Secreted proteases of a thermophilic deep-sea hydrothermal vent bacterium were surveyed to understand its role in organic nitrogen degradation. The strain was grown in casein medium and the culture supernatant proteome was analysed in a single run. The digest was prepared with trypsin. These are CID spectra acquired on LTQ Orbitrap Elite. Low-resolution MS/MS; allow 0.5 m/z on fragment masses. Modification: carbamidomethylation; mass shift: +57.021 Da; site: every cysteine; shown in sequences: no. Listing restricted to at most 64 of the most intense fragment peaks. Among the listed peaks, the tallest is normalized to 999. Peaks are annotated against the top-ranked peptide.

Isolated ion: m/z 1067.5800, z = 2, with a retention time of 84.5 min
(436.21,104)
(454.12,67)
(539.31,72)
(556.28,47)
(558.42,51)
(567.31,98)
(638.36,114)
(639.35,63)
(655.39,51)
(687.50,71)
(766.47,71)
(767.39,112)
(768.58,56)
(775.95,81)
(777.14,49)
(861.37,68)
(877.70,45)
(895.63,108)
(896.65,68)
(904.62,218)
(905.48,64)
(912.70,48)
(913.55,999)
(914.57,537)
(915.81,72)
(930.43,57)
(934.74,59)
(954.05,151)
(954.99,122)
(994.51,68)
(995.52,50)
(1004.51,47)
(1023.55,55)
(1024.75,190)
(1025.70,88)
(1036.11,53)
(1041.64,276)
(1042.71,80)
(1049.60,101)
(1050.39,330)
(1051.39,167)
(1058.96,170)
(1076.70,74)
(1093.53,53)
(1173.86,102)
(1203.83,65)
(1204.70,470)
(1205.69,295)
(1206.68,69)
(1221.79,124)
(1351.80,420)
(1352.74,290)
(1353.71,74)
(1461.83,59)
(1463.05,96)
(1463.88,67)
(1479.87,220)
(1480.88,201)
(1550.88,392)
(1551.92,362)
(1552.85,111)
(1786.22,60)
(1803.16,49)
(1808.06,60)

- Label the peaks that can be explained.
  556.28: a6+; 558.42: y5+; 567.31: b6-NH3+; 638.36: b7-NH3+; 639.35: b7-NH3+ isotope; 655.39: b7+; 687.50: y6+; 766.47: b8-NH3+; 775.95: y13++; 895.63: y8-H2O+; 904.62: y16++; 913.55: y8+; 914.57: y8+ isotope; 930.43: b9+; 954.05: y17++; 1023.55: y9-H2O+; 1041.64: y9+; 1042.71: y9+ isotope; 1058.96: precursor-H2O++; 1076.70: b10-NH3+; 1093.53: b10+; 1204.70: y10+; 1205.69: y10+ isotope; 1221.79: b11+; 1351.80: y11+; 1352.74: y11+ isotope; 1461.83: y12-H2O+; 1479.87: y12+; 1480.88: y12+ isotope; 1550.88: y13+; 1551.92: y13+ isotope; 1803.16: b16+; 1808.06: y16+

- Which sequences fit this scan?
  1. QVVSGIAQFYQPEELIGKK (prob. 0.99)

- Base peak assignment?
  m/z 913.55 corresponds to y8+, i.e. the last 8 residues (PEELIGKK), charge 1+.